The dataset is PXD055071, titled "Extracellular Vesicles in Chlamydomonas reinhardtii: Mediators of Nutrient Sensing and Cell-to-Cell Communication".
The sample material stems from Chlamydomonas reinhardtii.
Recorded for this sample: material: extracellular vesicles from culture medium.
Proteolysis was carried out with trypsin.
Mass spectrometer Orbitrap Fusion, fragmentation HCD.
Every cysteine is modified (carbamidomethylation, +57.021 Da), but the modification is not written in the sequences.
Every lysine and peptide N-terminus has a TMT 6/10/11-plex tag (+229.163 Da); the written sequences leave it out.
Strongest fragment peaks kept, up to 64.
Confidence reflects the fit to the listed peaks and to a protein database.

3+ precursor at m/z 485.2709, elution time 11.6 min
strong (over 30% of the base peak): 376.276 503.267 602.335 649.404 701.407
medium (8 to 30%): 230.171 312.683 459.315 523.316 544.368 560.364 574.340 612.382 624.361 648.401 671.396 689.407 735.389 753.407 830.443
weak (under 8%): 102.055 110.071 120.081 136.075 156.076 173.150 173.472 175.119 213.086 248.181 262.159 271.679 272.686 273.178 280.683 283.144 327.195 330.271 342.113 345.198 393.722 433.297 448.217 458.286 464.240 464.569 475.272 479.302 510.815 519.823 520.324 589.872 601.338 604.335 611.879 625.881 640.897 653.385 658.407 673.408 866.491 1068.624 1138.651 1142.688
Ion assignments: 376.276 = y1 | 523.316 = y2 | 262.159 = y2++ | 624.361 = y3 | 312.683 = y3++ | 753.407 = y4 | 503.267 = b3 | 602.335 = b4 | 701.407 = b5 | 830.443 = b6 | 459.315 = y2-CH4SO | 560.364 = y3-CH4SO | 280.683 = y3-CH4SO++ | 689.407 = y4-CH4SO | 735.389 = y4-H2O | 475.272 = a3 | 574.340 = a4 | 673.408 = a5 | 102.055 = immonium E | 230.171 = intact tag
Interpretation: SGEVVETM(ox)K [confident]
Calculated monoisotopic mass: 1452.7900 Da; Share of listed intensity explained: 58%; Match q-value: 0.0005; Source protein: Uncharacterized protein (CHLRE_11g475150v5, A8JFQ9); Position in protein: 92-100; Measured neutral mass: 1452.791 Da; Order not shown by the fragments: S1-E3